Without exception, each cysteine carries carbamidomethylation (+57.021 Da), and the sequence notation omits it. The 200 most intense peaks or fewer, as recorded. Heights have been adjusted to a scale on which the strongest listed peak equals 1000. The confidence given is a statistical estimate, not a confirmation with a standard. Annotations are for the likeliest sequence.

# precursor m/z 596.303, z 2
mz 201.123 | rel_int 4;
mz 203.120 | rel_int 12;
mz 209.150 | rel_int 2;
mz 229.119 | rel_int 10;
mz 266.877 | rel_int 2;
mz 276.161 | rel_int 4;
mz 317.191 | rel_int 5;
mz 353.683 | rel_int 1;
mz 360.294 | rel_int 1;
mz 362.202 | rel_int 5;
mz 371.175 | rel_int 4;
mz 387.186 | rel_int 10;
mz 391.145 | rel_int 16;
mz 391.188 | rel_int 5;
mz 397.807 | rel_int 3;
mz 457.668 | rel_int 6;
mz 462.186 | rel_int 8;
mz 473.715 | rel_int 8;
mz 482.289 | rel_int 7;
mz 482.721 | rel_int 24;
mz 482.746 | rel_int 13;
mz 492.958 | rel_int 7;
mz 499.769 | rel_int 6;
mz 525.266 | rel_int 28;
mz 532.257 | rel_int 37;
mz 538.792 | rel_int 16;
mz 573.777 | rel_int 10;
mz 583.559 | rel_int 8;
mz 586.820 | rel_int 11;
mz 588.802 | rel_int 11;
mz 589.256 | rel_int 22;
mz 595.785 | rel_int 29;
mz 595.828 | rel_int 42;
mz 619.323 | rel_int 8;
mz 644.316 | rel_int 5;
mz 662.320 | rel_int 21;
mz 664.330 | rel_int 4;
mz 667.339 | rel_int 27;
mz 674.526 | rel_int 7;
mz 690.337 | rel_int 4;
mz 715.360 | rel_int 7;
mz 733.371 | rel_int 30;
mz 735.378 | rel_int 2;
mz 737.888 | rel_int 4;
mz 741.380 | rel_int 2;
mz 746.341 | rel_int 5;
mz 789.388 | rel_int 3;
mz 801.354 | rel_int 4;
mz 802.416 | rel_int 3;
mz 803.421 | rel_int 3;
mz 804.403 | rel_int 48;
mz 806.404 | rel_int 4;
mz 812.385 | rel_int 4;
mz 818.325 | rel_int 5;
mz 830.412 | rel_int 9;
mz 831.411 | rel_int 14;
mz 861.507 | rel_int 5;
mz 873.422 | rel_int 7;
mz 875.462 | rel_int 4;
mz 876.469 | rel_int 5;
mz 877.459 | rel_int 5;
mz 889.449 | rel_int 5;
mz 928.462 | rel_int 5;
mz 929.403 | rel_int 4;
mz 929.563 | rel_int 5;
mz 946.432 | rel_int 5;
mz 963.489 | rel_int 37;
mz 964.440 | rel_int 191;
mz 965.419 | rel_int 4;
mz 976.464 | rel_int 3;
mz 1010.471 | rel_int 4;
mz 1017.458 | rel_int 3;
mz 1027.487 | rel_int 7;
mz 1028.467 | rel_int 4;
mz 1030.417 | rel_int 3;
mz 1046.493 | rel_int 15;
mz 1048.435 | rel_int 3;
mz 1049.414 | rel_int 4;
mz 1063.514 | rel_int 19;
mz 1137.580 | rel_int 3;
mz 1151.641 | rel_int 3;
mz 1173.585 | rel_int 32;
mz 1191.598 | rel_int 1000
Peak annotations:
* 1191.60 = parent+
* 963.49 = y7+
* 525.27 = y4+
* 667.34 = b5+
* 662.32 = y5+
* 538.79 = y8++
* 229.12 = b2+
* 830.41 = b6+
* 1027.49 = b8-H2O+
* 644.32 = y5-H2O+
* 362.20 = y3+
* 812.39 = b6-H2O+
* 201.12 = a2+
* 1028.47 = b8-NH3+
First choice: DISK(hib)HYSQK
Conf.: 40%
Alternatives: other - 60%

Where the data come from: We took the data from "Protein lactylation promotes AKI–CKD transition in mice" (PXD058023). The sample was taken from Mus musculus. The peptides come from proteins digested with trypsin. Analysis was carried out on timsTOF Pro. Multiply charged fragments may be listed at their singly charged m/z, since the data were charge-deconvoluted.